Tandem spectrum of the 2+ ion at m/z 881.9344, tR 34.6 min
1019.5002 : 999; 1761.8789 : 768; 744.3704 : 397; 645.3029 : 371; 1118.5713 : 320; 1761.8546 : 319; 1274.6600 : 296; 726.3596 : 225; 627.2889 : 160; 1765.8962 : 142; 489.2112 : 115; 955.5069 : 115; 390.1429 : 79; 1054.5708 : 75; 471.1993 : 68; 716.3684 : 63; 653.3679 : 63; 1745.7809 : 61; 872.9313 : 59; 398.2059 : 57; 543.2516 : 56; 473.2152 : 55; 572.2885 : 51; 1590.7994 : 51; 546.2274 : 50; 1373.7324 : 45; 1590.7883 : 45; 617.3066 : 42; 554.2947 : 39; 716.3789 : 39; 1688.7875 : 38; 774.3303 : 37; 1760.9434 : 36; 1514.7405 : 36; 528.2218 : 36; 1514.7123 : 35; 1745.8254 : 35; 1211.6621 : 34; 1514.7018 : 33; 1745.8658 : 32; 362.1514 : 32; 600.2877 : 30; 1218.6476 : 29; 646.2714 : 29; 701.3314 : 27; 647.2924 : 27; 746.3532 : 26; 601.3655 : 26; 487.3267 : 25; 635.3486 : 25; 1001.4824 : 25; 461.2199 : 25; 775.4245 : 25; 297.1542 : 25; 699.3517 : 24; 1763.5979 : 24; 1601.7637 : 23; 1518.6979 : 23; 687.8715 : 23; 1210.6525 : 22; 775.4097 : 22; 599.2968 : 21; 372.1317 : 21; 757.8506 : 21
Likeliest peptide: TAGC[Carbamidomethyl]VGVVPM[Oxidation]QC[Carbamidomethyl]LQVK
Reliability: confident
Mods: carbamidomethylation on C4, oxidation on M10 and carbamidomethylation on C12 | Backbone bonds with an ion: 8 of 15 | Measured neutral mass: 1761.854 Da | Order not fixed by the main ion series: T1-A2, G3-C4, P9-M10, Q11-C12, L13-K16
Fragment matches: 487.3267 is y4, 775.4097 is y6 +QC[Carbamidomethyl], 1019.5002 is y8 +PM[Oxidation], 1118.5713 is y9 +V, 1274.6600 is y11 +GV, 1373.7324 is y12 +V, 1590.7883 is y14 +GC[Carbamidomethyl], 390.1429 is b4, 489.2112 is b5 +V, 546.2274 is b6 +G, 645.3029 is b7 +V, 744.3704 is b8 +V, 955.5069 is y8-CH4SO, 1054.5708 is y9-CH4SO, 372.1317 is b4-H2O, 471.1993 is b5-H2O, 528.2218 is b6-H2O, 627.2889 is b7-H2O, 726.3596 is b8-H2O, 362.1514 is a4, 461.2199 is a5, 617.3066 is a7, 716.3789 is a8, 872.9313 is precursor-H2O(2+), 646.2714 is int PM[Oxidation]QC[Carbamidomethyl]L, 774.3303 is int PM[Oxidation]QC[Carbamidomethyl]LQ

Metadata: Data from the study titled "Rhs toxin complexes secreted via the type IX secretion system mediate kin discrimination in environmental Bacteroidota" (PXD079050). Sample: Chryseobacterium nematophagum. Cleaved with trypsin. The data come from timsTOF HT.